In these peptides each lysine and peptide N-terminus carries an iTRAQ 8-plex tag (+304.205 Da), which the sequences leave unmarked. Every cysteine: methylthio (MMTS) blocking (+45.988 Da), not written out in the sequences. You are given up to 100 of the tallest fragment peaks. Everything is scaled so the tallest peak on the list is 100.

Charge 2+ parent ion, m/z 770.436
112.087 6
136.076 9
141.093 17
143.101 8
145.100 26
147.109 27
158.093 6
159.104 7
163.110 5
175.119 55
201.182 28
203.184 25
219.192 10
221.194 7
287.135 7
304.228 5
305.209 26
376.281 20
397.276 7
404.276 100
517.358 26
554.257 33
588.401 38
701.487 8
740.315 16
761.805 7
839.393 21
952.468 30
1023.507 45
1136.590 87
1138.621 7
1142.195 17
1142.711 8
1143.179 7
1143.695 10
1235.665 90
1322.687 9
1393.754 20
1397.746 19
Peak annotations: 175.119 [y1 +R] | 554.257 [y4 +SYE] | 740.315 [y6 +GE] | 839.393 [y7 +V] | 952.468 [y8 +I] | 1023.507 [y9 +A] | 1136.590 [y10 +L] | 404.276 [b1 +V] | 517.358 [b2 +L] | 588.401 [b3 +A] | 701.487 [b4 +I] | 158.093 [y1-NH3] | 287.135 [y2-NH3] | 376.281 [a1] | 397.276 [int(LAIV)] | 112.087 [imm(R-NH3)] | 136.076 [imm(Y)]
Putative peptide: VLAIVGESYER - confident, 99%
Modifications: only the fixed ones | Calculated mass: 1538.8611 Da | Backbone bonds with an ion: 7 of 10

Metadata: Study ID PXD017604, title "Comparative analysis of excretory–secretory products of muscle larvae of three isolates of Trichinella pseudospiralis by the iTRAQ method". This sample is of Trichinella pseudospiralis origin. Sample details: material: excretory-secretory products of muscle larvae; time: muscle larva stage; isolates mixed: USA, Australia, Russia (2 channels each). The sample was digested using trypsin. The instrument in this experiment was Q Exactive.